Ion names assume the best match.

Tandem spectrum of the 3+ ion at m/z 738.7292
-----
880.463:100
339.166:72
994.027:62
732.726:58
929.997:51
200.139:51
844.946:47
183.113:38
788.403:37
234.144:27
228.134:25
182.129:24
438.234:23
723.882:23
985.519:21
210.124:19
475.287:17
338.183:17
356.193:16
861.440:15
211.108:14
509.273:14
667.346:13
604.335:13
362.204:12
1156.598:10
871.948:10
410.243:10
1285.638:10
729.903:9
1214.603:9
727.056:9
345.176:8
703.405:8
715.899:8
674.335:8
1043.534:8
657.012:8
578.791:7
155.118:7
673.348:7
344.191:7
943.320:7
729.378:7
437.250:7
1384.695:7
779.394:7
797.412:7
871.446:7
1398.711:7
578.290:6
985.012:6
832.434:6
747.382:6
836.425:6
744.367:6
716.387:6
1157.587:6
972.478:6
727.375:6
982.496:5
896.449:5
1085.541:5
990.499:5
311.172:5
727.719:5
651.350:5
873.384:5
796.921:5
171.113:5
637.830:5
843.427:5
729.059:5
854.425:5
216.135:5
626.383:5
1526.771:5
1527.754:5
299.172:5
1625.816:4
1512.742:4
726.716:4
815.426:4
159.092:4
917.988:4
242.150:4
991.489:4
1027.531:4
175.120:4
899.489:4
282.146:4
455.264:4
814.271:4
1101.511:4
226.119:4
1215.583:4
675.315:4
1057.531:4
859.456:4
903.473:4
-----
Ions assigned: 880.46 y16++, 339.17 b3-NH3, 994.03 y18++, 732.73 parent-H2O+++, 930.00 y17++, 200.14 a2, 844.95 y15++, 788.40 y14++, 234.14 y2, 228.13 b2, 438.23 b4-NH3, 723.88 y13++, 985.52 y18-NH3++, 210.12 b2-H2O, 475.29 y4, 338.18 b3-H2O, 356.19 b3, 861.44 b16-H2O++, 211.11 b2-NH3, 509.27 b5-NH3, 604.34 y5, 362.20 y3, 871.95 y16-NH3++, 345.18 y3-NH3, 703.41 y6, 344.19 y3-H2O, 437.25 b4-H2O, 779.39 y14-H2O++, 797.41 b15-NH3++, 871.45 y16-H2O++, 985.01 y18-H2O++, 832.43 y7, 747.38 b14-H2O++, 836.43 y15-NH3++, 982.50 b18-NH3++, 990.50 y9, 796.92 b15-H2O++, 171.11 VA internal, 637.83 y11++, 216.14 y2-H2O, 299.17 QVA internal, 917.99 b17-H2O++, 242.15 LQ internal, 455.26 b4, 903.47 y8
Rank 1: QVQVALETAQRSAEVELQSK (99%)
Theoretical neutral mass: 2213.1652 Da
Mass error: +0.3 ppm
Share of listed intensity explained: 70%
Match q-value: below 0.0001
Protein: Plectin (Plec, Q9QXS1)
Protein positions: 1707-1726
Order not shown by the fragments: Q1-V2, T8-A9, Q10-R11, S19-K20

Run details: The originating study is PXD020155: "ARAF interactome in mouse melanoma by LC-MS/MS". The analysed material came from Mus musculus. Sample conditions: strain: NRAS-mutated mouse melanoma cells; material: cultured melanoma cells; medium: HAM F-12 with 10% fetal bovine serum; extract: anti-ARAF immunoprecipitation, on-bead tryptic digest. Peptides were produced with trypsin as the protease. The instrument was Q Exactive HF-X, and the fragmentation method was HCD.